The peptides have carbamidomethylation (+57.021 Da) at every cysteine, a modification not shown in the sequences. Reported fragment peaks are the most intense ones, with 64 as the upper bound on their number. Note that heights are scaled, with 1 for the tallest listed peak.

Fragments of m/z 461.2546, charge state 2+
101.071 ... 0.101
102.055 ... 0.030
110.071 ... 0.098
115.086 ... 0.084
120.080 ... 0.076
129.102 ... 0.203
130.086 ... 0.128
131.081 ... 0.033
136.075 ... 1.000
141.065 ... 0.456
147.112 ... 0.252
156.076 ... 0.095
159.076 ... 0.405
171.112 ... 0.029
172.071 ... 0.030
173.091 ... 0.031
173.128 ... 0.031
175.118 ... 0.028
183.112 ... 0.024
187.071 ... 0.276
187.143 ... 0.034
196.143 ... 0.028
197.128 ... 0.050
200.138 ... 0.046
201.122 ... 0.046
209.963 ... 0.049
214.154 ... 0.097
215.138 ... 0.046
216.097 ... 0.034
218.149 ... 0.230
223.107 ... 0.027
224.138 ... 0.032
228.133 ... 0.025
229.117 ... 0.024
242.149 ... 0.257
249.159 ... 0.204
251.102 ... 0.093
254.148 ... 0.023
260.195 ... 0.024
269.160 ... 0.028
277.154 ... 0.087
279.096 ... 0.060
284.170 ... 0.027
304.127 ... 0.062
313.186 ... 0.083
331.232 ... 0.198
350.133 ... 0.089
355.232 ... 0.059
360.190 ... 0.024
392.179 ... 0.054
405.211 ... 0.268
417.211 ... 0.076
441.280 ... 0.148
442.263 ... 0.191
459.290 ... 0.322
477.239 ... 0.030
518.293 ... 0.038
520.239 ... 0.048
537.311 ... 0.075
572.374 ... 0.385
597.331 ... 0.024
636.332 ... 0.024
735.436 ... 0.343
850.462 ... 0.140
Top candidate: ADYIQIAK, 99%
Modifications: none | Formula: C42H68N10O13 | Calculated monoisotopic mass: 920.4967 Da | Mass error: -2.3 ppm | Cleavages seen: 7 of 7 | Source protein: Stress-induced-phosphoprotein 1 (LOC116296946, A0A6P8I070) | Protein positions: 304-311 | Observed mass: 920.495 Da | Stretches of unproven order: none
Fragment matches:
* 101.071 = immonium Q
* 129.102 = y1-H2O+
* 130.086 = y1-NH3+
* 136.075 = immonium Y
* 147.112 = y1+
* 159.076 = a2+
* 187.071 = b2+
* 200.138 = y2-H2O+
* 201.122 = y2-NH3+
* 214.154 = int. IQ-CO
* 218.149 = y2+
* 242.149 = int. IQ
* 249.159 = int. YI-CO
* 251.102 = int. DY-CO
* 277.154 = int. YI
* 279.096 = int. DY
* 313.186 = int. QIA
* 331.232 = y3+
* 350.133 = b3+
* 355.232 = int. IQI
* 392.179 = int. DYI
* 405.211 = int. YIQ
* 441.280 = y4-H2O+
* 442.263 = y4-NH3+
* 459.290 = y4+
* 518.293 = int. YIQI
* 520.239 = int. DYIQ
* 572.374 = y5+
* 735.436 = y6+
* 850.462 = y7+

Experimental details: The sample comes from Actinia fragacea. The sample: extract: SDT buffer protein extract, trypsin digest. The digest was prepared with trypsin. Data were collected with HCD fragmentation on Q Exactive HF.